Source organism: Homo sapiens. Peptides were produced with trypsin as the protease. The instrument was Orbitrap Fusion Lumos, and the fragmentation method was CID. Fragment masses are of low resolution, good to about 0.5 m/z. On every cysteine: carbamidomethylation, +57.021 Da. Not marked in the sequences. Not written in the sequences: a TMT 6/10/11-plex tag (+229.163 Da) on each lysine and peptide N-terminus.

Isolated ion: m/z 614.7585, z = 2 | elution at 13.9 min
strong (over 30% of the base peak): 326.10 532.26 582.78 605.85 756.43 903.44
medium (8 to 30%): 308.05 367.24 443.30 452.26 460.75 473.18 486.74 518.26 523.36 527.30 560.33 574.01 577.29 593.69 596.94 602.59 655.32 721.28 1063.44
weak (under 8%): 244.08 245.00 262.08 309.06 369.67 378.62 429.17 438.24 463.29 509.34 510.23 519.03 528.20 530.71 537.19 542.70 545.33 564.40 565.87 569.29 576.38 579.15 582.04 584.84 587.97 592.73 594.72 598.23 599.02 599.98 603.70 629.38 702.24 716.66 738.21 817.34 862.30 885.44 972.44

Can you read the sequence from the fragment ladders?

For the precursor at m/z 614.7585 in charge state 2+, the neutral mass is 1227.502 Da.

y series from the C-terminal end, starting value H2O + H+ (19.018):
y2 326.10: +307.08 = a mass that would fit C(+57.02) + F, or C(+57.02) + M(+15.99)
y3 473.18: +147.08 = F
y5 702.24: +229.06 = a mass that would fit D + N, or Q + T
y6 862.30: +160.06 = C(+57.02)
Last y ion to MH+: 366.21 = H with the terminal +229.16

For the b series, read from the N-terminus and start from a proton (1.007):
b1 367.24: +366.23 = H with the terminal +229.16
b2 527.30: +160.06 = C(+57.02)
b3 655.32: +128.02 = Q
b4 756.43: +101.11 = T
b5 903.44: +147.01 = F
b6 1063.44: +160.00 = C(+57.02)
Remaining mass between the last b ion and MH+ - H2O: 147.06 = a mass that would fit F, or M(+15.99)

From these steps alone: HCQTFC<147.06>.

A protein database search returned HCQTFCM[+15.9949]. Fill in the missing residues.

M[+15.9949] accounts for the 147.06 gap (calc. 147.035).
The peptide's calculated mass is 1227.504 Da.

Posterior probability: 0.99
What each peak is:
y2 326.10
y3 473.18
y5 702.24
y6 862.30
b1 367.24
b2 527.30
b3 655.32
b4 756.43
b5 903.44
b5²⁺ 452.26
b6 1063.44
b6²⁺ 532.26
y2-H2O 308.05
b2-H2O 509.34
b5-H2O 885.44
p-H2O²⁺ 605.85
b2+i 528.20